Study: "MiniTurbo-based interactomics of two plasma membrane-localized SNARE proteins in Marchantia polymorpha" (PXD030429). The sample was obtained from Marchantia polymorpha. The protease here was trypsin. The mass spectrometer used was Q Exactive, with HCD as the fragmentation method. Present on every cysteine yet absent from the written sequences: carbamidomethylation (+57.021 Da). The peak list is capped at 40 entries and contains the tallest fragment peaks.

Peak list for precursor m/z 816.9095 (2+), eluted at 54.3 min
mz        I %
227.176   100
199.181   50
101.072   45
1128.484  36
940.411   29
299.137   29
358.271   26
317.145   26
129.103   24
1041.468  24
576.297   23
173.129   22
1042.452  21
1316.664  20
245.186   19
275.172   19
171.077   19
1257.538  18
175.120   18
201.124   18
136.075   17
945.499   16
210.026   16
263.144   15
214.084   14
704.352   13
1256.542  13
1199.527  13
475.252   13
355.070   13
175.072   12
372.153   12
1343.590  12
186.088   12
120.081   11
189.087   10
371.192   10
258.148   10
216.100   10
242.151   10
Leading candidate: STQLEEQLQTAEQK - 99%
Formula: C67H113N19O28 | Intensity explained: 33% | Bonds covered: 7 of 13
What each peak is: immonium Q at 101.072, y1-H2O at 129.103, b2-H2O at 171.077, b2 at 189.087, y2-NH3 at 258.148, y2 at 275.172, b3-H2O at 299.137, b3 at 317.145, QLE internal at 371.192, y4 at 475.252, y5 at 576.297, y6 at 704.352, y8 at 945.499, y11 at 1316.664